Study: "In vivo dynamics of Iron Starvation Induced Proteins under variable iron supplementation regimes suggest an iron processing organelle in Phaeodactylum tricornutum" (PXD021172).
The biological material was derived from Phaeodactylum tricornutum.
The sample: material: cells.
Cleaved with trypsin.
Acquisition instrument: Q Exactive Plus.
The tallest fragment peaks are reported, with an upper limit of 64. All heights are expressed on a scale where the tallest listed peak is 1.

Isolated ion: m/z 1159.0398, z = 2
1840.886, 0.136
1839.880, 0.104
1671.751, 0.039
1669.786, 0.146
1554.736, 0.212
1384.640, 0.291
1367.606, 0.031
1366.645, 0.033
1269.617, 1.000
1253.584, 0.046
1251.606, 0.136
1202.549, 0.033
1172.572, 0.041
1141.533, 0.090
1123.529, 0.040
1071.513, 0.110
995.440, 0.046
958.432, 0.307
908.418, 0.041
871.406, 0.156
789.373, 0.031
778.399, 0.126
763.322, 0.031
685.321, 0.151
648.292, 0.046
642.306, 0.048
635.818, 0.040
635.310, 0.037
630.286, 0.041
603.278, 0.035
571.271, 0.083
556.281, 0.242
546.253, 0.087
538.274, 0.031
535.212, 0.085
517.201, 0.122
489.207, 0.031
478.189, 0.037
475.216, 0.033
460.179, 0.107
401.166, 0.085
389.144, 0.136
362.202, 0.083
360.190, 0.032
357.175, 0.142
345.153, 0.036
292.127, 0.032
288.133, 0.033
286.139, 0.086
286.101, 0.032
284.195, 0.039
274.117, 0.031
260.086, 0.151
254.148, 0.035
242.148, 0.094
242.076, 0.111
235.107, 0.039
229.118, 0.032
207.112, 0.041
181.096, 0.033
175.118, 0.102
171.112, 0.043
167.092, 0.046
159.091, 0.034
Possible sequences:
#1 DGSFAGLDGLDPTLSWEH[Carbamidomethyl]SQK (high)
PTMs: carbamidomethylation on H18
Elemental formula: C101H149N27O36
Precursor mass error: -0.3 ppm
Observed mass: 2316.065 Da
Stretches of unproven order: D1-S3, F4-A5, G9-L10, S19-K21
Annotated peaks: 159.091 is W immonium; 171.112 is internal-GL; 207.112 is internal-SF-CO; 229.118 is internal-LD; 235.107 is internal-SF; 242.076 is b3-H2O; 242.148 is internal-AGL; 260.086 is b3; 274.117 is internal-SW; 286.139 is internal-GLD; 292.127 is internal-GSF; 357.175 is internal-AGLD; 362.202 is y3; 389.144 is b4-H2O; 401.166 is internal-DGLD; 460.179 is b5-H2O; 478.189 is b5; 517.201 is b6-H2O; 535.212 is b6; 538.274 is y4-H2O; 556.281 is y4; 630.286 is b7-H2O; 635.310 is y10^2; 635.818 is y10^2 M+1; 648.292 is b7; 685.321 is y5; 763.322 is b8; 871.406 is y6; 958.432 is y7; 1071.513 is y8; 1172.572 is y9; 1251.606 is y10-H2O; 1269.617 is y10; 1366.645 is y11-H2O; 1367.606 is y11-NH3; 1384.640 is y11; 1554.736 is y13; 1669.786 is y14; 1839.880 is y16; 1840.886 is y16 M+1